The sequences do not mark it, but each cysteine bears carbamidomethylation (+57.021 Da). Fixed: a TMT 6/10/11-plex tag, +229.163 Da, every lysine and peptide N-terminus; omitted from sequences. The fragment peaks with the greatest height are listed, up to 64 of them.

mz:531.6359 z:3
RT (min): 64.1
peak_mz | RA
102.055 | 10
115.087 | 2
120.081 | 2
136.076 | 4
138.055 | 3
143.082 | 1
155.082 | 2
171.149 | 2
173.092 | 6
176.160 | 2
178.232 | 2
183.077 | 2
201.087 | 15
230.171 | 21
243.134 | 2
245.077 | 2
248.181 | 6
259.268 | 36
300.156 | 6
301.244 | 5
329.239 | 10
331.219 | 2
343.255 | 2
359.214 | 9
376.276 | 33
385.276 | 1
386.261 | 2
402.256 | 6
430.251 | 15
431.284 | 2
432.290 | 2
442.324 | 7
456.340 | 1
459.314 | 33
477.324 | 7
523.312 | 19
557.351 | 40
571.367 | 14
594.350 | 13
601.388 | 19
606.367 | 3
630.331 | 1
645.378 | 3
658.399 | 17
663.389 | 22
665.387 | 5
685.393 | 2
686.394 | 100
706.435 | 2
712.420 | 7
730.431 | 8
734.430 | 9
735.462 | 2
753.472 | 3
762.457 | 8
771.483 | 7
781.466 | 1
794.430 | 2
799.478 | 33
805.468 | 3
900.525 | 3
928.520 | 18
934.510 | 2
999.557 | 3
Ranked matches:
#1 VIDEIEAAM[+15.9949]K - 99%
Modified residues: oxidation on M9
Monoisotopic mass: 1591.8897 Da
Explained intensity: 69%
Source protein: Translation initiation factor IF-2 (infB, P17889)
Protein's organism: Bacillus subtilis
Residues the ladder does not order: none
Marked peaks: 102.055 imm. E, 115.087 int. AA-CO, 143.082 int. AA, 173.092 int. EA-CO, 183.077 int. EA-H2O, 201.087 int. EA, 230.171 cleaved tag, 243.134 int. EI, 245.077 int. DE, 301.244 a1, 329.239 b1, 376.276 y1, 442.324 b2, 459.314 y2-CH4SO, 523.312 y2, 557.351 b3, 594.350 y3, 601.388 y4-CH4SO, 658.399 a4, 665.387 y4, 686.394 b4, 730.431 y5-CH4SO, 771.483 a5, 781.466 b5-H2O, 794.430 y5, 799.478 b5, 900.525 a6, 928.520 b6, 999.557 b7

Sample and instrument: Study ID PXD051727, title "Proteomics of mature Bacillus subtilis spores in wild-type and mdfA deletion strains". This sample is of Bacillus subtilis PY79 origin. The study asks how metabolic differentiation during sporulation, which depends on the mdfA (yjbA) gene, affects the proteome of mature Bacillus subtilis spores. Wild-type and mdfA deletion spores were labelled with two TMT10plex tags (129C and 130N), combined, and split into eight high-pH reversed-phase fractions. Sample conditions: strain: PY79; material: mature spores; extract: high pH reversed-phase peptide fraction; fraction: 1. Proteolytic enzyme: trypsin. Instrument for these spectra: Orbitrap Fusion.